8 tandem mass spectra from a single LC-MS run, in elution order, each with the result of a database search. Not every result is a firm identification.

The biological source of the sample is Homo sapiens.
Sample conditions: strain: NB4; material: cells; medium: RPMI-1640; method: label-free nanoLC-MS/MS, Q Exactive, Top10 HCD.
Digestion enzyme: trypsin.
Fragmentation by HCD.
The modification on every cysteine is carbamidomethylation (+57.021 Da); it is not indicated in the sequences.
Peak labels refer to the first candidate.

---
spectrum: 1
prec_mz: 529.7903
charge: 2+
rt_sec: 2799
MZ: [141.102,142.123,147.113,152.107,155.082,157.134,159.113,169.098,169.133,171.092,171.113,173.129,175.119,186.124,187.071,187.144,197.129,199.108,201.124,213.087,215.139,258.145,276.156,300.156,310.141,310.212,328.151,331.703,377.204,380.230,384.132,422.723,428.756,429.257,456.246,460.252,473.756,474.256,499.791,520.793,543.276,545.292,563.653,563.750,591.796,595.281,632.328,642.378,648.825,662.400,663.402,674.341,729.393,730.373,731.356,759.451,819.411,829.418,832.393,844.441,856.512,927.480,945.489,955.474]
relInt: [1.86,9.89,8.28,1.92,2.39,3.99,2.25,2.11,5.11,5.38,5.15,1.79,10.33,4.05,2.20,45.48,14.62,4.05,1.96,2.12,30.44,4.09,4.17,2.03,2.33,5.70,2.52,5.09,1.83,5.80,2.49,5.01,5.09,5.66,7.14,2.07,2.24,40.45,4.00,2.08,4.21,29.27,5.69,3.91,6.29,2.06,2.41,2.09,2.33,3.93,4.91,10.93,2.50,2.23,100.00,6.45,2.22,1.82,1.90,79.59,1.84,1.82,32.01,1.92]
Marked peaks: 731.356 (y7), 844.441 (y8), 187.144 (a2), 474.256 (y4), 945.489 (y9), 215.139 (b2), 545.292 (y5), 197.129 (b2-H2O), 674.341 (y6), 147.113 (y1), 456.246 (y4-H2O), 310.212 (b3-H2O), 171.113 (internal-IG), 422.723 (y8(2+)), 276.156 (y2), 258.145 (y2-H2O), 199.108 (internal-PT), 328.151 (internal-PTE), 310.141 (internal-PTE-H2O), 187.071 (internal-GQ[Deamidated]), 169.098 (internal-AP), 300.156 (internal-IGQ[Deamidated]), 141.102 (internal-AP-CO), 377.204 (y3), 927.480 (y9-H2O)
Best candidate: ITIGQ[Deamidated]APTEK
Confidence: 99%
Could also be: none in contention
PTMs: deamidation on Q5; Molecular formula: C46H79N11O17; Intensity explained: 75%; Cleavages seen: 9 of 9; From protein: C-1-tetrahydrofolate synthase, cytoplasmic (MTHFD1, P11586); Order taken from the database: none

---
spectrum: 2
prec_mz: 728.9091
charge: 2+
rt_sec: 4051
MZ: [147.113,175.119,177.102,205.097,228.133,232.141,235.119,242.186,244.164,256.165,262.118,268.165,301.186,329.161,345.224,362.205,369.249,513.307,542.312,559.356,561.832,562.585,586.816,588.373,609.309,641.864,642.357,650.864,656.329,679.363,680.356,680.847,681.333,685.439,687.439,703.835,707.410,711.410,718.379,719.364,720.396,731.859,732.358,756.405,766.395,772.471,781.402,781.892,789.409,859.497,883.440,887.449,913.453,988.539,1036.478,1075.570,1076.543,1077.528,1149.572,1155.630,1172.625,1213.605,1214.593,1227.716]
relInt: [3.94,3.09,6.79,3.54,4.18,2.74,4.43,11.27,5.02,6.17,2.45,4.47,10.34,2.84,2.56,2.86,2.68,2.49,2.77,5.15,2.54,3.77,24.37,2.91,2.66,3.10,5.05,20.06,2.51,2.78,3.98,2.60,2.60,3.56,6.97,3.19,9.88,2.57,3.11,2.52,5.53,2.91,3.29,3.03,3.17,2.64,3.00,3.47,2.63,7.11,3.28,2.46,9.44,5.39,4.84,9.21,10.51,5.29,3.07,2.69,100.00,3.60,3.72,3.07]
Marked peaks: 1172.625 (y11), 586.816 (y11(2+)), 650.864 (y12(2+)), 1075.570 (y10), 859.497 (y8), 720.396 (prec-NH3(2+)), 988.539 (y9), 559.356 (y5), 642.357 (y12-NH3(2+)), 268.165 (b2-NH3), 175.119 (y1), 232.141 (y2), 772.471 (y7), 345.224 (y3)
Best candidate: [Carbamyl]-IKPSESNVTILGR
Confidence: 99%
Could also be: none in contention
PTMs: carbamylation on the N-terminus; Molecular formula: C62H109N19O21; Intensity explained: 49%; Cleavages seen: 10 of 12; From protein: Polycomb protein EED (EED, O75530); Order taken from the database: N7-V8, T9-I10

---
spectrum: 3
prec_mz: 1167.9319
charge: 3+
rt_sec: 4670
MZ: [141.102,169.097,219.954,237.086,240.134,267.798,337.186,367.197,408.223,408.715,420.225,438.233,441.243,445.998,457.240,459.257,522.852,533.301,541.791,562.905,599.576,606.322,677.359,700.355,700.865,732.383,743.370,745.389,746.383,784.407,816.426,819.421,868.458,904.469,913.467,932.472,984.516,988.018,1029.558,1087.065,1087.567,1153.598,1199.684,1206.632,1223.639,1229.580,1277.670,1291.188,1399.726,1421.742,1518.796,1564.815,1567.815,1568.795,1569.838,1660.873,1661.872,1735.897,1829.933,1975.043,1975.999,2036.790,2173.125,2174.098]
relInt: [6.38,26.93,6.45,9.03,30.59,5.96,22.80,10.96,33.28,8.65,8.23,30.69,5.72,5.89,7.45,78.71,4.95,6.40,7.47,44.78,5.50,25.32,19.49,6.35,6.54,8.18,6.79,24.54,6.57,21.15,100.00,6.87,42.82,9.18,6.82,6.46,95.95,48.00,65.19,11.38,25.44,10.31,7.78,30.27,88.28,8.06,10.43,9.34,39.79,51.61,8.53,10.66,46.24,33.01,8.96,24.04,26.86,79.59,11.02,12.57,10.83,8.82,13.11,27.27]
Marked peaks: 1735.897 (y17), 459.257 (y4), 1029.558 (y10), 988.018 (y20(2+)), 1567.815 (y15), 868.458 (y17(2+)), 1399.726 (y13), 408.223 (internal-PAPAA), 438.233 (internal-PAAPT), 240.134 (internal-AAP), 1206.632 (y25(2+)), 1087.567 (y22(2+) 13C), 337.186 (internal-AAPP), 784.407 (y15(2+)), 2173.125 (y22), 1975.043 (y20), 1087.065 (y22(2+)), 367.197 (internal-APTP), 732.383 (y7), 819.421 (y8), 700.355 (y13(2+)), 441.243 (y4-H2O)
Best candidate: [Acetyl]-M[Oxidation]PEAAPPVAPAPAAPTPAAPAPAPSWPLSSSVPSQK
Confidence: 90%
Could also be: none in contention
PTMs: acetylation on the N-terminus and oxidation on M1; Molecular formula: C159H245N39O48S; Intensity explained: 45%; Cleavages seen: 10 of 35; From protein: Cellular tumor antigen p53 (TP53, P04637); Order taken from the database: M1-A11, P12-A14, P15-T16, P17-A19, P20-A21, P22-A23, P24-W26, P27-L28, S30-V32, P33-K36

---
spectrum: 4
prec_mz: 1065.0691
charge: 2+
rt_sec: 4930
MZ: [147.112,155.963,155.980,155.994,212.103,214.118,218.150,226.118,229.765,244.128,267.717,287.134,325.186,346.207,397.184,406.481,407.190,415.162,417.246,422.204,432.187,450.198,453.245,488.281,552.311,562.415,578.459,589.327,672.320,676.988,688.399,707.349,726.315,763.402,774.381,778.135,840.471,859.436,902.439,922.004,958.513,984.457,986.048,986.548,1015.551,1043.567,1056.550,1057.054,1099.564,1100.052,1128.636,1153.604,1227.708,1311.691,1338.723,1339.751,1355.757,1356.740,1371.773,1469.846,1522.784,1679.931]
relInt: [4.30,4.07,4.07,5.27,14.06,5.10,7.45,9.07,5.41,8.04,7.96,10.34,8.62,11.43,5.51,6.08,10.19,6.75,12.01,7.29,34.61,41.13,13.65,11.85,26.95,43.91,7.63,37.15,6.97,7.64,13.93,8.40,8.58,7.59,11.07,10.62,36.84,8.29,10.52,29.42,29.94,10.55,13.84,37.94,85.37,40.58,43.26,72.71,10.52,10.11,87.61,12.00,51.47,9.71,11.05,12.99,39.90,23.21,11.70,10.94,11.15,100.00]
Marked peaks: 1679.931 (y17), 1128.636 (y12), 1015.551 (y11), 1057.054 (prec-NH3(2+) 13C), 1227.708 (y13), 1056.550 (prec-NH3(2+)), 450.198 (b3), 1355.757 (y14), 589.327 (y6), 840.471 (y17(2+)), 432.187 (b3-H2O), 922.004 (y18(2+)), 552.311 (internal-PNLQV), 212.103 (internal-PN), 688.399 (y7), 986.048 (y19(2+)), 453.245 (internal-PNLQ), 417.246 (y4), 1153.604 (b10-H2O), 488.281 (y5), 346.207 (y3), 1522.784 (b14-H2O), 774.381 (b6), 1338.723 (y14-NH3), 902.439 (b7), 287.134 (b2), 226.118 (internal-TAA-H2O), 325.186 (internal-PNL), 244.128 (internal-TAA), 218.150 (y2), 422.204 (a3), 214.118 (internal-NV), 147.112 (y1)
Best candidate: [Carbamyl]-DKYPNLQVIGGNVVTAAQAK
Confidence: 99%
Could also be: none in contention
PTMs: carbamylation on the N-terminus; Molecular formula: C93H153N27O30; Intensity explained: 71%; Cleavages seen: 14 of 19; From protein: Inosine-5'-monophosphate dehydrogenase 2 (IMPDH2, P12268); Order taken from the database: P4-L6, G10-V13

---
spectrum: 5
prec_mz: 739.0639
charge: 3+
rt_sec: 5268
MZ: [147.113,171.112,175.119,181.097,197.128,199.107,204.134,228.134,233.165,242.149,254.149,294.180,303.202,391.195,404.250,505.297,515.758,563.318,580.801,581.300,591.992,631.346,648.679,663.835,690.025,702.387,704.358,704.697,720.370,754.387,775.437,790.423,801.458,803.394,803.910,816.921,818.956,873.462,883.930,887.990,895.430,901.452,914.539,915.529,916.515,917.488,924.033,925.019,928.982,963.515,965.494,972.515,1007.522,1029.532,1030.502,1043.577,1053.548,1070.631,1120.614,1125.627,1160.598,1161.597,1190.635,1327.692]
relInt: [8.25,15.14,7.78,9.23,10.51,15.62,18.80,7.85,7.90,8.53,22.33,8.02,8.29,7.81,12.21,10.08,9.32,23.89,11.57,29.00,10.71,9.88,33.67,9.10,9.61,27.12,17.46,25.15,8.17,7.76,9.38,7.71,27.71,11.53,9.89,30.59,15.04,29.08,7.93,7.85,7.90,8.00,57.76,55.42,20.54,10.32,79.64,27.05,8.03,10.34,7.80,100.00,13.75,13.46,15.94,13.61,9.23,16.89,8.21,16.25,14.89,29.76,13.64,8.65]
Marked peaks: 972.515 (y18(2+)), 914.539 (y9), 648.679 (y18(3+)), 816.921 (y15(2+)), 873.462 (y16(2+)), 254.149 (b3-H2O), 204.134 (y2), 1007.522 (b10-H2O), 1190.635 (y11), 1043.577 (y10), 404.250 (y4), 963.515 (y18-H2O(2+)), 505.297 (y5), 1327.692 (y12), 303.202 (y3), 147.113 (y1)
Best candidate: ASLPTLGFTHFQ[Deamidated]PAQLTTVGK
Confidence: 65%
Could also be: ASLPTLGFTHFQPAQ[Deamidated]LTTVGK (35%)
Too few site-determining ions to place the modification firmly.
From protein: Adenylosuccinate lyase (ADSL, P30566)

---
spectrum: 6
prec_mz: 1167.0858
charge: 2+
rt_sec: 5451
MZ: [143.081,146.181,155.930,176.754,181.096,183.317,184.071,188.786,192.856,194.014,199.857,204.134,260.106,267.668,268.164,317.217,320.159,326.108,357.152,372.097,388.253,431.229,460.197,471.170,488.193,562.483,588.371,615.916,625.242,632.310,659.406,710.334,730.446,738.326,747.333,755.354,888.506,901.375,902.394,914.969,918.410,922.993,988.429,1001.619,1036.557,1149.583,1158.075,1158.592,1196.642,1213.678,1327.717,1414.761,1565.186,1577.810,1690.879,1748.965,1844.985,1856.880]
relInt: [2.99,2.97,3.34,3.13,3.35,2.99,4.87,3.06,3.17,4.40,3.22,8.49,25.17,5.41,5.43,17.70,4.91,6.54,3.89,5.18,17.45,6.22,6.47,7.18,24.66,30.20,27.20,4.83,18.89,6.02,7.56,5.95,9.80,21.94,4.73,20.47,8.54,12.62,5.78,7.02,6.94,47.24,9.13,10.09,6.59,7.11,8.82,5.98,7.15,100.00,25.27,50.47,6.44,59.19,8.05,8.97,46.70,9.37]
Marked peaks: 1213.678 (y13), 1577.810 (y16), 1414.761 (y15), 922.993 (y19(2+)), 1844.985 (y19), 588.371 (y6), 1327.717 (y14), 260.106 (b2), 488.193 (b4), 738.326 (b7-NH3), 755.354 (b7), 625.242 (b6-NH3), 317.217 (y3), 388.253 (y4), 901.375 (b8-NH3), 730.446 (y8), 988.429 (b9-NH3), 1158.075 (prec-NH3(2+)), 888.506 (y10), 204.134 (y2), 1690.879 (y17), 659.406 (y7), 471.170 (b4-NH3), 1196.642 (y13-NH3), 918.410 (b8), 460.197 (a4), 431.229 (internal-PGLY), 268.164 (internal-PGL), 143.081 (internal-AA)
Best candidate: VCNNPGLYSNPDLSAAASLALGK selected as M+1
Confidence: 90%
Could also be: none in contention
PTMs: only the fixed ones; Molecular formula: C100H162N28O34S; Intensity explained: 77%; Cleavages seen: 14 of 22; From protein: Condensin complex subunit 1 (NCAPD2, Q15021); Order taken from the database: V1-C2, P5-G6, P11-L13, S14-A15, S18-L19, G22-K23

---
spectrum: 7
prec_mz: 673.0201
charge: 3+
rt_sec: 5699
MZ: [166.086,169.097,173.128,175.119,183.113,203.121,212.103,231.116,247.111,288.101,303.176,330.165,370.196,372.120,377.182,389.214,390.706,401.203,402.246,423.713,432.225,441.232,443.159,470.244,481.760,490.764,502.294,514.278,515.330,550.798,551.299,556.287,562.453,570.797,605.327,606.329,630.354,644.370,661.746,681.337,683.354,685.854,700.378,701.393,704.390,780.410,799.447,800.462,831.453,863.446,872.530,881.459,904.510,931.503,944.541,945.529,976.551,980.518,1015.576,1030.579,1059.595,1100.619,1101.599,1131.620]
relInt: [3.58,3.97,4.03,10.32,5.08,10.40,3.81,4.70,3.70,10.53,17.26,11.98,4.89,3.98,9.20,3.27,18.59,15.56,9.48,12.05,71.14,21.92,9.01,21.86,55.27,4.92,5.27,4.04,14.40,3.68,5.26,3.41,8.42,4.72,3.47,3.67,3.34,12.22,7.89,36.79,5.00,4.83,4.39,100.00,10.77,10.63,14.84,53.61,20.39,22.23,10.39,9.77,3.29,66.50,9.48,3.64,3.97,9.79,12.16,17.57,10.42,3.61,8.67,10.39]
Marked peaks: 701.393 (y7), 931.503 (y9), 800.462 (y8), 1030.579 (y10), 303.176 (y3), 515.330 (y5), 644.370 (y6), 1131.620 (y11), 175.119 (y1), 402.246 (y4)
Best candidate: [Acetyl]-MM[Oxidation]AIAPNVTVMVGELVGAR
Confidence: 50%
Could also be: [Acetyl]-M[Oxidation]MAIAPNVTVMVGELVGAR (35%)
Too few site-determining ions to place the modification firmly.
From protein: Nucleolar protein 58 (NOP58, Q9Y2X3)

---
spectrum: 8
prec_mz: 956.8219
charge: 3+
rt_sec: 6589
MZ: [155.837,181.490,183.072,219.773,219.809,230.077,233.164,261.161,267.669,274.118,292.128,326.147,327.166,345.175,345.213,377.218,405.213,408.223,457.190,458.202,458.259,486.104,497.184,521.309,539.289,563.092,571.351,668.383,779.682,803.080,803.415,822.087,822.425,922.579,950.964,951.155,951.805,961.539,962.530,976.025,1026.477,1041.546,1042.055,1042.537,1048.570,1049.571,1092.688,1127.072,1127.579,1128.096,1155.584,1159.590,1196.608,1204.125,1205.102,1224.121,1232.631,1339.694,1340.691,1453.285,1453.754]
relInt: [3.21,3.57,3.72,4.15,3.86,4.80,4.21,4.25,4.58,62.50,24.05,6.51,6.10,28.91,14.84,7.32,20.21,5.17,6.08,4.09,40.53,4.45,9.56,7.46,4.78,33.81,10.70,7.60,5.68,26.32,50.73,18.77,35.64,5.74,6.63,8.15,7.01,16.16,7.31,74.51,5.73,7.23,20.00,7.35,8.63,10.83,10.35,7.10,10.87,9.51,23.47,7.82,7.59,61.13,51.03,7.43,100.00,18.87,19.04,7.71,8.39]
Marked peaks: 1232.631 (y23(2+)), 976.025 (y17(2+)), 274.118 (b2-H2O), 1204.125 (y22(2+)), 822.425 (y23(3+) 13C), 292.128 (b2), 1155.584 (y21(2+)), 405.213 (b3), 822.087 (y23(3+)), 1127.579 (y20(2+) 13C), 951.155 (prec-NH3(3+)), 668.383 (y5), 521.309 (y4), 1224.121 (y23-NH3(2+)), 377.218 (a3), 1041.546 (y18(2+)), 1127.072 (y20(2+)), 326.147 (internal-PGGN), 457.190 (internal-PGGNM), 408.223 (y3), 261.161 (y4(2+))
Best candidate: [Carbamyl]-TFIGPGGNMPGYLRPETAQGIFLNFK
Confidence: 90%
Could also be: none in contention
PTMs: carbamylation on the N-terminus; Molecular formula: C132H198N34O36S; Intensity explained: 50%; Cleavages seen: 10 of 25; From protein: Glycine--tRNA ligase (GARS1, P41250); Order taken from the database: T1-F2, G7-N8, P10-I21, N24-K26